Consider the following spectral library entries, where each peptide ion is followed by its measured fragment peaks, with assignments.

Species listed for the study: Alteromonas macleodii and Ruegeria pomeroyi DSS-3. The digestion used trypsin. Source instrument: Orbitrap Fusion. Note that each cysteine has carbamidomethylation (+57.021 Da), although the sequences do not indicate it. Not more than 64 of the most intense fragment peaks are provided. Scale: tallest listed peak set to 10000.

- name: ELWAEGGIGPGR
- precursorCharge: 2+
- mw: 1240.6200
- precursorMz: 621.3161
159.091 / 10000 = immonium W
813.419 / 7573 = y9
613.341 / 6919 = y7
742.382 / 6689 = y8
215.139 / 4426 = a2
999.497 / 3669 = y10
386.214 / 3596 = y4
915.485 / 2695
175.119 / 2646 = y1
185.128 / 2383
411.203 / 2098 = b3-18
329.192 / 1852 = y3
299.138 / 1699
187.086 / 1442
690.317 / 1432
157.133 / 1375
556.319 / 1334 = y6
243.132 / 1282 = b2
256.165 / 1226
674.347 / 1199
1057.555 / 1156
619.274 / 1154
986.528 / 1080
369.186 / 1073 = y4-17
230.129 / 1058 = internal WA-28
638.319 / 1002
197.128 / 993
787.423 / 945
258.125 / 902 = internal WA
756.402 / 891
201.123 / 883
429.213 / 877 = b3
312.166 / 871 = y3-17
271.139 / 861
492.241 / 806 = y10-17^2+ isotope
545.304 / 801
261.156 / 735
499.298 / 678 = y5
491.739 / 671 = y10-17^2+
724.370 / 670 = y8-18
201.087 / 629 = internal AE
387.165 / 624 = internal WAE
228.134 / 608 = internal GGI
858.460 / 595
244.092 / 595 = internal EGG
504.252 / 581
416.261 / 580
500.249 / 564 = b4
548.227 / 550
482.240 / 529 = b4-18
383.206 / 524
968.476 / 510
158.094 / 509 = y1-17
200.103 / 503
225.123 / 502 = b2-18
217.136 / 488
226.118 / 485
242.150 / 485
956.513 / 485
475.263 / 484
285.155 / 462 = internal GGIG
170.060 / 459
327.131 / 454
169.096 / 439
END
Confidence in the match: very high